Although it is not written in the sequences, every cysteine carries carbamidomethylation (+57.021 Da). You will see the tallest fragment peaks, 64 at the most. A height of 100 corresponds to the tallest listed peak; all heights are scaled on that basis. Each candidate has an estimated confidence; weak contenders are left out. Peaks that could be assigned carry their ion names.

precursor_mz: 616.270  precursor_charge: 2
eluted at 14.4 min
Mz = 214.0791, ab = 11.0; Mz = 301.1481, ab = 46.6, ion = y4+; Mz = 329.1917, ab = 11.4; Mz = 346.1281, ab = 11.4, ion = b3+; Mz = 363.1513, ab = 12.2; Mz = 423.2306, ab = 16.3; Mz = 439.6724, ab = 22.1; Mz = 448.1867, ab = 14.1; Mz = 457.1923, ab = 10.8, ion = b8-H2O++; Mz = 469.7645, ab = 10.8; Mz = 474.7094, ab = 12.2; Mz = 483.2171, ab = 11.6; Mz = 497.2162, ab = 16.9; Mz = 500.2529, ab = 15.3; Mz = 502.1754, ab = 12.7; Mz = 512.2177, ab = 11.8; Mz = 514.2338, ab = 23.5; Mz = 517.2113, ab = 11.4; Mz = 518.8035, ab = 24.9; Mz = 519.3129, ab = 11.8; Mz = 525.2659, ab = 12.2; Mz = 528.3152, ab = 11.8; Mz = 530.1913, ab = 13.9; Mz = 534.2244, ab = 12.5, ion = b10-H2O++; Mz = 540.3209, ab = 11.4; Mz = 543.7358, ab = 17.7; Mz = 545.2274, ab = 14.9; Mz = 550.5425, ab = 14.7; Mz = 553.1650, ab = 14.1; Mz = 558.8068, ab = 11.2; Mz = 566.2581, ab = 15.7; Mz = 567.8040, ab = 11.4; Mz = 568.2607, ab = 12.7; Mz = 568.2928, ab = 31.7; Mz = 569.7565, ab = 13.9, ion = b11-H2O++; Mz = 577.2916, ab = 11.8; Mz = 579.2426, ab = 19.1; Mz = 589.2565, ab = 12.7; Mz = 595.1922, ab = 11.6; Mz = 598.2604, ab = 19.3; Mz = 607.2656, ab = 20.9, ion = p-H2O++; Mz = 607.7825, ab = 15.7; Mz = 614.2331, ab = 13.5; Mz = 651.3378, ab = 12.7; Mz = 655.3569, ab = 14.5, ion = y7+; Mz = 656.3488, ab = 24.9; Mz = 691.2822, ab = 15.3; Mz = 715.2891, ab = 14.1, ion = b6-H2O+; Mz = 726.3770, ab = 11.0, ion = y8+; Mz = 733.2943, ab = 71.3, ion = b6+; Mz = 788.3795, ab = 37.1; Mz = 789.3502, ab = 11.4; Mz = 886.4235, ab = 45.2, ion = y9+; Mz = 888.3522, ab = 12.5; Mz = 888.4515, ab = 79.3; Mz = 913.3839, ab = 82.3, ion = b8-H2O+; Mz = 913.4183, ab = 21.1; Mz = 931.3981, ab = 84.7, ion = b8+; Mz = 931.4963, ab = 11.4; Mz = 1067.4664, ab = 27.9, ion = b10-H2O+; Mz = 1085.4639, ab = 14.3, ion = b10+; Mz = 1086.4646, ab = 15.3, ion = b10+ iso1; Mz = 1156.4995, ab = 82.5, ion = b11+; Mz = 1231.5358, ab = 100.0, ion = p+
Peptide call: EDTCARPTPGAG (very strong, 99%)
PTMs: only the fixed ones | Molecular formula: C48H78N16O20S | Explained intensity: 47% | Bond coverage: 7 of 11 | Observed mass: 1230.525 Da | Order not fixed by the main ion series: E1-T3, P7-T8, P9-G10

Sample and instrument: The sample was sourced from Caulobacter vibrioides NA1000. The sample: strain: NA1000; medium: PYE. The peptides come from proteins digested with trypsin. Instrument for these spectra: timsTOF Pro.